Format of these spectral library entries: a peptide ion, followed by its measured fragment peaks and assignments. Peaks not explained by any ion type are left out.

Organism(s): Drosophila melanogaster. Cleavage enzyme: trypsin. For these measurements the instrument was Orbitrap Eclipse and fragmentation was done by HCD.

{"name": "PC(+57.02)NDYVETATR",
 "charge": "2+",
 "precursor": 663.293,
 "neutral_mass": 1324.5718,
 "m_z": [133.043, 136.076, 175.119, 230.096, 258.091, 390.108, 448.251, 487.160, 577.294, 676.363, 839.425, 954.452, 1068.495, 1211.497, 1228.524],
 "I": [118, 352, 161, 392, 425, 145, 314, 249, 458, 514, 667, 391, 999, 114, 744],
 "annotation": ["imm C(cam)", "imm Y", "y1", "a2", "b2", "internal C(+57.02)ND", "y4", "b4", "y5", "y6", "y7", "y8", "y9", "y10-NH3", "y10"]}
Confidence in the match: very high

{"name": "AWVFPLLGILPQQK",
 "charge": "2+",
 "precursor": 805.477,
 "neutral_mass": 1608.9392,
 "m_z": [147.113, 159.092, 171.113, 183.149, 199.181, 211.144, 219.149, 226.119, 227.175, 230.129, 245.130, 247.144, 257.161, 258.124, 258.145, 275.172, 284.197, 286.155, 324.228, 354.177, 357.193, 358.214, 381.250, 386.204, 397.281, 403.230, 471.296, 476.266, 482.272, 483.257, 494.334, 500.283, 504.261, 553.850, 607.418, 613.367, 627.384, 714.396, 726.451, 783.472, 884.502, 896.555, 1009.640, 1089.672, 1106.692, 1253.761, 1352.828],
 "I": [23, 36, 42, 64, 24, 92, 25, 41, 20, 139, 45, 17, 26, 999, 33, 62, 74, 27, 48, 66, 431, 20, 52, 21, 15, 17, 18, 27, 31, 40, 88, 760, 38, 80, 90, 196, 62, 16, 44, 304, 20, 168, 67, 15, 656, 198, 67],
 "annotation": ["y1", "imm W", "internal LG", "internal PL-CO", "internal LL-CO", "internal PL", "internal VF-CO", "internal PQ", "internal LL", "a2", "internal FP", "internal VF", "y2-H2O", "b2", "y2-NH3", "y2", "internal LLG", "internal WV", "internal PLL", "internal PQQ", "b3", "internal FPL", "internal PLLG", "y3-NH3", "internal LLGI", "y3", "internal FPLL", "a4", "y4-H2O", "y4-NH3", "internal PLLGI", "y4", "b4", "y10++", "internal PLLGIL", "y5", "y11++", "b6", "y6", "y7", "b8", "y8", "y9", "y10-NH3", "y10", "y11", "y12"]}
Confidence in the match: very high